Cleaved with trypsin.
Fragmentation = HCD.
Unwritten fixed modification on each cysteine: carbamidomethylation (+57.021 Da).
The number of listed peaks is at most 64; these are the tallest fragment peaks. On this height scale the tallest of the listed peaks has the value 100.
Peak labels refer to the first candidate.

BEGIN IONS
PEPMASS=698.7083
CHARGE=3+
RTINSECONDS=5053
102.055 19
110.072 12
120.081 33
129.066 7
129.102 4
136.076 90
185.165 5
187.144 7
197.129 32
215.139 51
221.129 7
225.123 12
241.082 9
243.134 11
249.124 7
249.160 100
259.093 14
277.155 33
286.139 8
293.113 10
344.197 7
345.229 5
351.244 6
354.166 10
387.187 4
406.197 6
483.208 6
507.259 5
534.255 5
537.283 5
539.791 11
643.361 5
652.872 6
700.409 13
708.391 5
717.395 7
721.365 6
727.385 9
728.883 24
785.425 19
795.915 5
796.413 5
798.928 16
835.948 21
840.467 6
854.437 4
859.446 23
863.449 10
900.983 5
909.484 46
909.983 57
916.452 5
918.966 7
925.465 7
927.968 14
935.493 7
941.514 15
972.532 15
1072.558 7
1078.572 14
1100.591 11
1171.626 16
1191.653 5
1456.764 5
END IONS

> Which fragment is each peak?
102.055 (imm. E); 120.081 (imm. F); 129.102 (y1-H2O+); 136.076 (imm. Y); 187.144 (internal TL-CO); 197.129 (internal TL-H2O); 215.139 (internal TL); 221.129 (internal FT-CO); 249.124 (internal FT); 249.160 (a2+); 277.155 (b2+); 286.139 (internal LGD); 387.187 (internal TLGD); 507.259 (b4-H2O+); 728.883 (y13++); 785.425 (y14++); 835.948 (y15++); 859.446 (y7+); 900.983 (b16-H2O++); 909.484 (y16++); 909.983 (b16++); 972.532 (y8+); 1100.591 (y9+); 1171.626 (y10+); 1456.764 (y13+)

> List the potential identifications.
YIFTLGDIAQLCPARVEK
Confidence in the match: firm, 99%
Lower-ranked matches: none

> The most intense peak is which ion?
m/z 249.160 is labelled a2+, which refers to the first 2 residues (YI), charge 1+, minus CO.

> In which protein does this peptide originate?
Condensin-2 complex subunit D3 (NCAPD3, P42695), residues 856 to 873.

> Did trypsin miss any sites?
The missed-cleavage count is 1, with no cut after R15.

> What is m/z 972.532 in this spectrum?
The ion at m/z 972.532 is y8+, corresponding to the last 8 residues (LCPARVEK), charge 1+.